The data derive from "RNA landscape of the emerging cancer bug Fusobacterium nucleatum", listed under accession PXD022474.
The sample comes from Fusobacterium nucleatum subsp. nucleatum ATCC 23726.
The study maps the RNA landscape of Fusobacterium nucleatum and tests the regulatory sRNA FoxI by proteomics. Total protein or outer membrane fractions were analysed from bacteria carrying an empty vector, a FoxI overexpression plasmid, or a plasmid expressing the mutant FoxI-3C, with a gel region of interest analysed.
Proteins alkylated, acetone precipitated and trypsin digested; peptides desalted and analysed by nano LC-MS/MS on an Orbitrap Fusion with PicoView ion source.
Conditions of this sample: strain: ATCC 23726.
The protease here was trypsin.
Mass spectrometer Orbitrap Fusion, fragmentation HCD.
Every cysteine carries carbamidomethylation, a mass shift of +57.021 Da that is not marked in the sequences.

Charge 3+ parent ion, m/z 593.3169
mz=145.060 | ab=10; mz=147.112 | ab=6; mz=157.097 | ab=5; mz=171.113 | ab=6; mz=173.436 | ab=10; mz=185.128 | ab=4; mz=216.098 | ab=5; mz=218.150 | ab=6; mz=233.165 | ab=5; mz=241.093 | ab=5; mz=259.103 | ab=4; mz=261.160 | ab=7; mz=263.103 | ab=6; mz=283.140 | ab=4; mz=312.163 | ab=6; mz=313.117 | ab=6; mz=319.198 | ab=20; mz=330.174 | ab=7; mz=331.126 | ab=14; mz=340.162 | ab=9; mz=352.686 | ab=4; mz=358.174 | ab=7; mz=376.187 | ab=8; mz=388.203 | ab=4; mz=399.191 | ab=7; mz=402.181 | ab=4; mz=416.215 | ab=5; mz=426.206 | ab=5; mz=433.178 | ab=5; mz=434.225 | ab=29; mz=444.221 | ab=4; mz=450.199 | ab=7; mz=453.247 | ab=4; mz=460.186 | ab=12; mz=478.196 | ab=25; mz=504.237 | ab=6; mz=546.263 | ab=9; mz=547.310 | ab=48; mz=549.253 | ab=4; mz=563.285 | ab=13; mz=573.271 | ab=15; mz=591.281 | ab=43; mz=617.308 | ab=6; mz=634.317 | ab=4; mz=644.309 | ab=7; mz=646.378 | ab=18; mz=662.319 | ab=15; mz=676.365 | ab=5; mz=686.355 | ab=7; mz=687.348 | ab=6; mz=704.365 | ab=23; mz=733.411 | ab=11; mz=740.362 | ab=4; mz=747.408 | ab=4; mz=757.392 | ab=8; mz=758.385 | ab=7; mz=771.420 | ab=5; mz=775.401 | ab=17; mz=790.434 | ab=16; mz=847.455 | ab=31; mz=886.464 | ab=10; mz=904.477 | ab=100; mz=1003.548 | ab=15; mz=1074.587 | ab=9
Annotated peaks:
mz,ion
147.112,y1
218.150,y2
319.198,y3
434.225,y4
547.310,y5
646.378,y6
733.411,y7
790.434,y8
847.455,y9
904.477,y10
1003.548,y11
1074.587,y12
145.060,b2
216.098,b3
331.126,b4
478.196,b5
591.281,b6
704.365,b7
775.401,b8
416.215,y4-H2O
886.464,y10-H2O
313.117,b4-H2O
460.186,b5-H2O
573.271,b6-H2O
686.355,b7-H2O
757.392,b8-H2O
450.199,a5
563.285,a6
676.365,a7
747.408,a8
157.097,VG internal
171.113,AV internal
185.128,IA internal
233.165,FI-CO internal
259.103,GGGS internal
261.160,FI internal
263.103,DF internal
376.187,DFI internal
Rank 1: SGADFIIAVGGGSVIDTAK (high)
Precursor mass error: +1.7 ppm
Bonds covered: 17 of 18
Protein's organism: Fusobacterium nucleatum
Precursor neutral mass: 1776.929 Da
Order taken from the database: S1-G2